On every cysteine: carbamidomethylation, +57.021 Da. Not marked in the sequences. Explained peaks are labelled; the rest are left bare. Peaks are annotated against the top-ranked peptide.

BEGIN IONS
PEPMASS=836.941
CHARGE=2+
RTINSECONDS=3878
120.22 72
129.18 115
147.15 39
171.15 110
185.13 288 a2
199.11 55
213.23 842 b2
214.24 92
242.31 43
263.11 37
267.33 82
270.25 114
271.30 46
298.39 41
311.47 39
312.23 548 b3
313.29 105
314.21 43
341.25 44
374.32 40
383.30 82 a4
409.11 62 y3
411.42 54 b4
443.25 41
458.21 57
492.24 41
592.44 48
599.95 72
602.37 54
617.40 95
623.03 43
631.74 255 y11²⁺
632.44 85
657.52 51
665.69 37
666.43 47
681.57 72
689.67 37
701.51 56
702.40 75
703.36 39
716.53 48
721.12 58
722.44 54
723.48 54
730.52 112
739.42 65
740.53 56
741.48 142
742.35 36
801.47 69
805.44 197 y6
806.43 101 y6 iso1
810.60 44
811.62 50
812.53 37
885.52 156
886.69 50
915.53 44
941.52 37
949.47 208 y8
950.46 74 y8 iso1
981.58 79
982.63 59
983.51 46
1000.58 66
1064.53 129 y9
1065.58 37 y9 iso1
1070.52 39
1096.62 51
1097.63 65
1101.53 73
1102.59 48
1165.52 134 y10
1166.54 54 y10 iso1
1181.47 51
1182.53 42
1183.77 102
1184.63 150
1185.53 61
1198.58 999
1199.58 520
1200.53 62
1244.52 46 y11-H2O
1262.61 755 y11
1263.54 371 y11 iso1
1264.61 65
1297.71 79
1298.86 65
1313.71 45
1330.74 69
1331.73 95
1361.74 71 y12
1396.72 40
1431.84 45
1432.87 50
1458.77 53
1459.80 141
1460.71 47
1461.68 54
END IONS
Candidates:
1. VLVVPTDGSPWLSM[Oxidation]R [secure, 99%]
Elemental formula: C75H121N19O22S; Intensity explained: 40%; Bonds covered: 8 of 14; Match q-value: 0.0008; Observed mass: 1671.867 Da; Order taken from the database: V1-L2, G8-S9, P10-L12, S13-R15

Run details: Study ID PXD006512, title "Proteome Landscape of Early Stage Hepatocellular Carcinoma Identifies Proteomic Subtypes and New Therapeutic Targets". Biological source: Homo sapiens. Digestion of the proteins employed trypsin. Fragmentation was carried out by HCD, with Orbitrap Fusion as the instrument. Expect fragment mass errors of up to 0.5 m/z.